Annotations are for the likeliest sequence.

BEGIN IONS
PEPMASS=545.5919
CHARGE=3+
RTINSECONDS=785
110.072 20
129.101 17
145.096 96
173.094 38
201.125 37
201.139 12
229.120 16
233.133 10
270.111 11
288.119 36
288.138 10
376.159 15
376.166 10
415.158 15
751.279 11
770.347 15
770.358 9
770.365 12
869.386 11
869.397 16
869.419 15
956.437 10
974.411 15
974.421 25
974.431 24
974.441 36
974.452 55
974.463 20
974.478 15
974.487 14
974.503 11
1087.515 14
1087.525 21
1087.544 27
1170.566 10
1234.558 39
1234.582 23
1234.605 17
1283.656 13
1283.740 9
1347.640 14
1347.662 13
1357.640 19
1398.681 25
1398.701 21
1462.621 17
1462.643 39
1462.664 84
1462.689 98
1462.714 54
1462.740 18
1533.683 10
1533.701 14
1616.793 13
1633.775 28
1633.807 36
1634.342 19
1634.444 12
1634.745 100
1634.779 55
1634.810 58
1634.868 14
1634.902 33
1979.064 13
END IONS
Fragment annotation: 415.158 (y4), 770.358 (y8), 974.441 (y10), 1087.525 (y11), 1234.558 (y12), 1347.640 (y13), 1462.664 (y14), 1533.701 (y15), 173.094 (b2), 288.119 (b3), 956.437 (y10-H2O), 1170.566 (y12-CH4SO), 1398.681 (y14-CH4SO), 270.111 (b3-H2O), 145.096 (a2), 1634.745 (p), 110.072 (imm. H)
Peptide: TADIM[+15.9949]IGFARGAHGDS
Probability: 0.99
Modified residues: oxidation on M5
Formula: C68H107N21O24S
Theoretical neutral mass: 1633.7519 Da
Backbone bonds with an ion: 8 of 15
From protein: Matrilysin (MMP7, P09237)
Taxon: Homo sapiens

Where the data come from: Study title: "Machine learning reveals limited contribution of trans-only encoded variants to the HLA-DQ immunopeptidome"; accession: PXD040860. Taxon: Homo sapiens. The sample: run type: fraction series; strain: IHW09090; material: HLA-homozygous B lymphoblastoid cells; medium: RPMI with 15% fetal bovine serum and sodium pyruvate; extract: HLA-DQ-bound peptides (SPVL3 antibody affinity eluate); fraction: RP-HPLC fraction 21. Measurement was carried out with no protease digestion. Analysis was carried out on TripleTOF 5600.